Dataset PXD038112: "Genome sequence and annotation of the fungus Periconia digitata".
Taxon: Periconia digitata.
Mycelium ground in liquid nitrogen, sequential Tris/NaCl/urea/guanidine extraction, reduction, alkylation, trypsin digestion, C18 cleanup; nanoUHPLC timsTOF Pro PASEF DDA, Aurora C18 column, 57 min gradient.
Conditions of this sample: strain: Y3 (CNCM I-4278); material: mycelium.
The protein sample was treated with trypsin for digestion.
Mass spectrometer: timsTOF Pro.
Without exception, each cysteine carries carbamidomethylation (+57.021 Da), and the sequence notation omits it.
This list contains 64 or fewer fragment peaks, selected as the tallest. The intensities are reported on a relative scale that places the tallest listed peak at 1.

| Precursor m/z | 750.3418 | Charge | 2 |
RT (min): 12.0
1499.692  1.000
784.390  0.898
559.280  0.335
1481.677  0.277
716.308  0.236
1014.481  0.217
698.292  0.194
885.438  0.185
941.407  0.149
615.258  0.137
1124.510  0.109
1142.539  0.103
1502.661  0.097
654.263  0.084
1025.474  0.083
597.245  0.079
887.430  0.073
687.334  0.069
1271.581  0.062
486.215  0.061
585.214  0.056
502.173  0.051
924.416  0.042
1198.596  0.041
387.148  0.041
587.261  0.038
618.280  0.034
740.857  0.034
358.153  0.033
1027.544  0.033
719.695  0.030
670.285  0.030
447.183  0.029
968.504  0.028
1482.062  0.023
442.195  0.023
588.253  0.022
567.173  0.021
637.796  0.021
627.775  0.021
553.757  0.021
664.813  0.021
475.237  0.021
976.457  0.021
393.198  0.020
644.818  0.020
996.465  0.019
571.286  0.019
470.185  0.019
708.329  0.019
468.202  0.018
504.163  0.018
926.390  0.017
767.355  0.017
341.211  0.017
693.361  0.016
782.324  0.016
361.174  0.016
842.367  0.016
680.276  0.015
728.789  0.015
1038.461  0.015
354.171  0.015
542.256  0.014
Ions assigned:
559.280: y5
687.334: y6
784.390: y7
885.438: y8
1014.481: y9
1142.539: y10
1271.581: y11
358.153: b3
486.215: b4
615.258: b5
716.308: b6
941.407: b8
1038.461: b9
542.256: y5-NH3
767.355: y7-NH3
996.465: y9-H2O
627.775: y11-NH3++
468.202: b4-H2O
597.245: b5-H2O
698.292: b6-H2O
587.261: a5
1499.692: parent
387.148: internal-EQE
502.173: internal-DEQE
Best candidate: IDEQETPQPTADR
Chance of being right: 99%
Competing matches: none found
Mods: none; Formula: C61H98N18O26; Precursor mass error: -13.9 ppm; Protein match: F-box domain-containing protein (PDIGIT_LOCUS5229, A0A9W4XHK2); Protein's organism: Periconia digitata; Observed mass: 1498.669 Da